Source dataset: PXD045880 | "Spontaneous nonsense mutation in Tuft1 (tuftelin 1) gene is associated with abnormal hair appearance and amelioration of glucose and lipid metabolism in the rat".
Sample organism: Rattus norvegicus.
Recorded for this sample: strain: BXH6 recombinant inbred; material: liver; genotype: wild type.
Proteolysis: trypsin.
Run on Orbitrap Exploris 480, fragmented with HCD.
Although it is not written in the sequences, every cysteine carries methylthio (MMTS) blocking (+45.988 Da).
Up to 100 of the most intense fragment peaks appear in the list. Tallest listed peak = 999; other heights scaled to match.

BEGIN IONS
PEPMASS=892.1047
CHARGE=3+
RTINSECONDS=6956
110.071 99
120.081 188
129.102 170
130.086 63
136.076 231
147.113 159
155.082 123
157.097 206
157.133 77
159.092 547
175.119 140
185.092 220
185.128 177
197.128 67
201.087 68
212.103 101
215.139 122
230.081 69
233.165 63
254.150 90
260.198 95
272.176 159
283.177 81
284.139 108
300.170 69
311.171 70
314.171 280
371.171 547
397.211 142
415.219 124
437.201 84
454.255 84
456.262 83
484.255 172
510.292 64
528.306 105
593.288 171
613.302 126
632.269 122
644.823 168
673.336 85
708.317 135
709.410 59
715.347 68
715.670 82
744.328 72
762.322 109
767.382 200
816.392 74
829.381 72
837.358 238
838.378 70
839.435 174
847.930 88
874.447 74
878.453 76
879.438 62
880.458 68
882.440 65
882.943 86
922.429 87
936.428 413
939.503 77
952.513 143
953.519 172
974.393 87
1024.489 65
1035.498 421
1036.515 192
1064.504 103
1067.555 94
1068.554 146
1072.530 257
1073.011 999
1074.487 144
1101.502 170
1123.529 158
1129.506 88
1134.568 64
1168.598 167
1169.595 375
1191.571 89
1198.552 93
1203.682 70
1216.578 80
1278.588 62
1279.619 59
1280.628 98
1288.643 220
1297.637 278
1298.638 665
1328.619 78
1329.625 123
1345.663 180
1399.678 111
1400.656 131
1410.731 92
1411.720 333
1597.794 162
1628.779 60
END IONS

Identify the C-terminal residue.
It is arginine (R).

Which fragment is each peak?
175.119: y1+ +R
437.201: y3+ +CI
593.288: y5+ +GV
708.317: y6+ +D
837.358: y7+ +E
936.428: y8+ +V
1035.498: y9+ +V
1134.568: y10+ +V
1191.571: y11+ +G
1288.643: y12+ +P
644.823: y12++
1345.663: y13+ +G
673.336: y13++
762.322: b7+
1129.506: b11+
1329.625: b13+ +SL
1328.619: y13-NH3+

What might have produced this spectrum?
IGQNCSIGPNVSLGPGVVVEDGVCIR (almost certain, 99%)

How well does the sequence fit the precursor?
The m/z should be 892.0988 in theory, so the error is +6.6 ppm.